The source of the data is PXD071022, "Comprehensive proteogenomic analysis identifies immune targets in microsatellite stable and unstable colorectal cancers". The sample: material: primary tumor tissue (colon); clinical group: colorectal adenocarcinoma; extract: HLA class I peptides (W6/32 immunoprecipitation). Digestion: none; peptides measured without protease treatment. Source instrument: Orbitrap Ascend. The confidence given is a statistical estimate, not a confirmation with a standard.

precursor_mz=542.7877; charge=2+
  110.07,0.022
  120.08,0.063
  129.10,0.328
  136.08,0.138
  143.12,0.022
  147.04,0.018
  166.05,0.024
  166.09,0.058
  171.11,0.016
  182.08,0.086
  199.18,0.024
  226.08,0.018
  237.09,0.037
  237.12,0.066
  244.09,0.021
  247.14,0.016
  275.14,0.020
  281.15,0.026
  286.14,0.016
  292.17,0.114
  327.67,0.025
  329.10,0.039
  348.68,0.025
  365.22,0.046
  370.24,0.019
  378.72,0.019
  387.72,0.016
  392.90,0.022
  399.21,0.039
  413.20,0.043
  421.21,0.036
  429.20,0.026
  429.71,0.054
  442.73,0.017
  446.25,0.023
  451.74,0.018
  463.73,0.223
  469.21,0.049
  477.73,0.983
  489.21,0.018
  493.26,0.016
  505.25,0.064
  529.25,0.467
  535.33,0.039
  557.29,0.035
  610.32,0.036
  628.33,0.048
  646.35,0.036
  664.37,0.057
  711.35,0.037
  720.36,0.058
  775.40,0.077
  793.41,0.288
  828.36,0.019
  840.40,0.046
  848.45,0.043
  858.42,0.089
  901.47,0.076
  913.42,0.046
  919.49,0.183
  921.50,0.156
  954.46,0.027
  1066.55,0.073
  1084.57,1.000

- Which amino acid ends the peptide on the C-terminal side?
  F, that is, phenylalanine.

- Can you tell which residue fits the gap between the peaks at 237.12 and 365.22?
  The gap amounts to 128.10; the matching residue is lysine (K) at residue mass 128.09.

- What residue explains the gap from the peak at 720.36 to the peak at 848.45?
  The residue mass of lysine (K) is 128.09, which matches the gap of 128.09.

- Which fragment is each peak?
  166.09 y1+, 237.12 y2+, 365.22 y3+, 535.33 y5+, 664.37 y6+, 793.41 y7+, 921.50 y8+, 292.17 b2+, 421.21 b3+, 720.36 b6+, 848.45 b7+, 919.49 b8+, 646.35 y6-H2O+, 775.40 y7-H2O+, 275.14 b2-NH3+, 901.47 b8-H2O+, 1084.57 p+, 370.24 internal GLKA, 429.20 internal EEGL, 120.08 imm(F), 136.08 imm(Y)

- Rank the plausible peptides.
  * YKEEGLKAF (confidence 99%)